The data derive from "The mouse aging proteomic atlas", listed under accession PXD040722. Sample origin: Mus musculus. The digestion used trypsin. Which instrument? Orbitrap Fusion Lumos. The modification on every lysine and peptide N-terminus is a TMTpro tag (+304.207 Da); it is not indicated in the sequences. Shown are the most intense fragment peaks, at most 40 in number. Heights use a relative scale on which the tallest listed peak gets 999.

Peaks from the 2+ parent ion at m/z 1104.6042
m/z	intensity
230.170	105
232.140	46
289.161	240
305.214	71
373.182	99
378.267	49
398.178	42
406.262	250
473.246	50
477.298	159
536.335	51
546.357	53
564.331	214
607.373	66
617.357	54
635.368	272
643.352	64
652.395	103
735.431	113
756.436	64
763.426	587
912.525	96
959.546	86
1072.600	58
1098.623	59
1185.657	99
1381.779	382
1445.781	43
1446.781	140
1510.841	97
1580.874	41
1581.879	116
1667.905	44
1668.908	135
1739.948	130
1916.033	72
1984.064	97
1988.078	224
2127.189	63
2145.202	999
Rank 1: TASAQPVSSVGVLGLGTM[Oxidation]GR (fairly high)
Modifications: oxidation on M18 | Chemical formula: C87[13C]7H163N25[15N]2O31S | Precursor error: +1.5 ppm | Share of listed intensity explained: 53% | Measured neutral mass: 2207.194 Da | Order not fixed by the main ion series: P6-V7, S8-M18, G19-R20
Fragment assignments: 232.140 (y2), 1445.781 (y15), 406.262 (b1), 477.298 (b2), 564.331 (b3), 635.368 (b4), 763.426 (b5), 959.546 (b7), 473.246 (y5-CH4SO), 643.352 (y7-CH4SO), 756.436 (y8-CH4SO), 912.525 (y10-CH4SO), 1098.623 (y12-CH4SO), 1185.657 (y13-CH4SO), 1381.779 (y15-CH4SO), 1580.874 (y17-CH4SO), 1667.905 (y18-CH4SO), 617.357 (b4-H2O), 378.267 (a1), 536.335 (a3), 607.373 (a4), 735.431 (a5), 1072.600 (parent-CH4SO 2+), 305.214 (tag ion)